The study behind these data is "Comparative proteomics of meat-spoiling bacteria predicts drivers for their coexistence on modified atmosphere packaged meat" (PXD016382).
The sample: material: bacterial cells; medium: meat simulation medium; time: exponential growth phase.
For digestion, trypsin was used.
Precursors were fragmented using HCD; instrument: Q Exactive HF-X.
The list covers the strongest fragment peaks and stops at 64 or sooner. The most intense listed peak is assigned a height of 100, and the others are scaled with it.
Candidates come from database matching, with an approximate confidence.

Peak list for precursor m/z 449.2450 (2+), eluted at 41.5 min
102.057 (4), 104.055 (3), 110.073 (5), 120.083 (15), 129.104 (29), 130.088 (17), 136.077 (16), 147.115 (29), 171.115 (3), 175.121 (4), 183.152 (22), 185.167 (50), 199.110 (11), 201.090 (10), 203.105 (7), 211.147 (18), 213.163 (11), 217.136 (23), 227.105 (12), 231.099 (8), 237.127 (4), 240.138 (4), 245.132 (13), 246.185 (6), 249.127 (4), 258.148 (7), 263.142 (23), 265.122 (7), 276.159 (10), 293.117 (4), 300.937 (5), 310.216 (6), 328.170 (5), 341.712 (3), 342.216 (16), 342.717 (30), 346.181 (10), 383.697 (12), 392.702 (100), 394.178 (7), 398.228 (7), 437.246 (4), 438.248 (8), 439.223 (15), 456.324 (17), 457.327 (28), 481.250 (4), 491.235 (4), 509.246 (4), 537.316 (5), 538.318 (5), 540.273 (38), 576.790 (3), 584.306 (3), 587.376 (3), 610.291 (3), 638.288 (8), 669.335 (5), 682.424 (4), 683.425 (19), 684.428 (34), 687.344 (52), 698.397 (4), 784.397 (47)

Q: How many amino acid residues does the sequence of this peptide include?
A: The peptide is 7 residues long.

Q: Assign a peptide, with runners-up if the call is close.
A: LPFTYEK
How sure: 99%

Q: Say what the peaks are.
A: 392.702 -> y6^2+, 687.344 -> y5, 784.397 -> y6, 540.273 -> y4, 147.115 -> y1, 129.104 -> y1-H2O, 217.136 -> int(PF-CO), 183.152 -> a2, 211.147 -> b2, 130.088 -> y1-NH3, 136.077 -> imm. Y, 439.223 -> y3, 120.083 -> imm. F, 245.132 -> int(PF), 383.697 -> y6-H2O^2+, 276.159 -> y2, 346.181 -> int(PFT), 638.288 -> int(PFTYE), 258.148 -> y2-H2O, 265.122 -> int(TY), 328.170 -> int(PFT-H2O), 669.335 -> y5-H2O, 509.246 -> int(PFTY), 102.057 -> imm. E, 237.127 -> int(TY-CO), 249.127 -> int(FT), 293.117 -> int(YE)

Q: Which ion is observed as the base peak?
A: The signal at m/z 392.702 is annotated y6^2+: the last 6 residues (PFTYEK), charge 2+.

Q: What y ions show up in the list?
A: y1, y2, y3, y4, y5 and y6.